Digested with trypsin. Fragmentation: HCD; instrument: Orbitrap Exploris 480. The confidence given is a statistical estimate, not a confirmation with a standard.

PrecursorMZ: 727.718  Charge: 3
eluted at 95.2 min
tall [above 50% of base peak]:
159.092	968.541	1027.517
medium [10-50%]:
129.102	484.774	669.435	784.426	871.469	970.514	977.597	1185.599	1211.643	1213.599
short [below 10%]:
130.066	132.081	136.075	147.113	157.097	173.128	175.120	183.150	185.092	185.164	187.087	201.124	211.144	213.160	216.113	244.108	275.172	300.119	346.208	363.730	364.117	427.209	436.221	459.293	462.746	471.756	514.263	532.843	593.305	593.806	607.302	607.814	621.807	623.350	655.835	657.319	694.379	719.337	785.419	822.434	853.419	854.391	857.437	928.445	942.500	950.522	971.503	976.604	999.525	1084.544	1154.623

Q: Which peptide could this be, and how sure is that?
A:
- VGRENIDSVGWPSDPILAGAK	0.99

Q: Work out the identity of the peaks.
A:
m/z 129.102: a_2
m/z 147.113: y_1
m/z 157.097: b_2
m/z 159.092: imm. W
m/z 183.150: internal-PI-CO
m/z 185.092: internal-PS
m/z 201.124: y_2-NH3
m/z 211.144: internal-PI
m/z 216.113: internal-GW-CO
m/z 244.108: internal-GW
m/z 275.172: y_3
m/z 300.119: internal-PSD
m/z 346.208: y_4
m/z 427.209: b_8-H2O²⁺
m/z 436.221: b_8²⁺
m/z 459.293: y_5
m/z 484.774: y_10²⁺
m/z 514.263: b_10²⁺
m/z 607.302: b_11²⁺
m/z 655.835: b_12²⁺
m/z 669.435: y_7
m/z 853.419: b_8-H2O
m/z 968.541: y_10
m/z 999.525: a_10
m/z 1027.517: b_10
m/z 1154.623: y_11
m/z 1185.599: a_11
m/z 1211.643: y_12
m/z 1213.599: b_11